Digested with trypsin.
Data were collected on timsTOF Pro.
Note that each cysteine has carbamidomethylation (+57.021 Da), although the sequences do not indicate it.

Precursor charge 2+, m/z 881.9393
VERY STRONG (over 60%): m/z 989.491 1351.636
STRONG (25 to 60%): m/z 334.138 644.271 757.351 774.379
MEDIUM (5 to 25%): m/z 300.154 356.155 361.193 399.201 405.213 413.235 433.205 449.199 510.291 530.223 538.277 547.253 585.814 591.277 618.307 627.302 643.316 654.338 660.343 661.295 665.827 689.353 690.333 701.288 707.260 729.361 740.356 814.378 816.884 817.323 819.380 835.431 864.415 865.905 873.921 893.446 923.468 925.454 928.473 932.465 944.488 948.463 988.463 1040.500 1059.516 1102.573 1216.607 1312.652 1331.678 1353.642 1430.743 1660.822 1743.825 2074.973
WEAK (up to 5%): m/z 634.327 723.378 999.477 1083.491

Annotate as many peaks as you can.
591.277	y5
690.333	y6
819.380	y7
932.465	y8
989.491	y9
1102.573	y10
1216.607	y11
665.827	y12 2+
334.138	b3
433.205	b4
547.253	b5
661.295	b6
774.379	b7
944.488	b9
1312.652	y12-H2O
530.223	b5-NH3
644.271	b6-NH3
757.351	b7-NH3
814.378	b8-NH3
405.213	a4
300.154	internal-GLE
399.201	internal-NNIG

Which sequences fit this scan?
FADVNNIGLEVETN(+0.98)AR - highly likely, 90%

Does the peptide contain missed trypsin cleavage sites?
No missed sites.

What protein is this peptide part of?
TonB-dependent receptor (BKM63_07250, A0A1J7BVF0), residues 719 to 734; number of other genes with the same peptide: 1.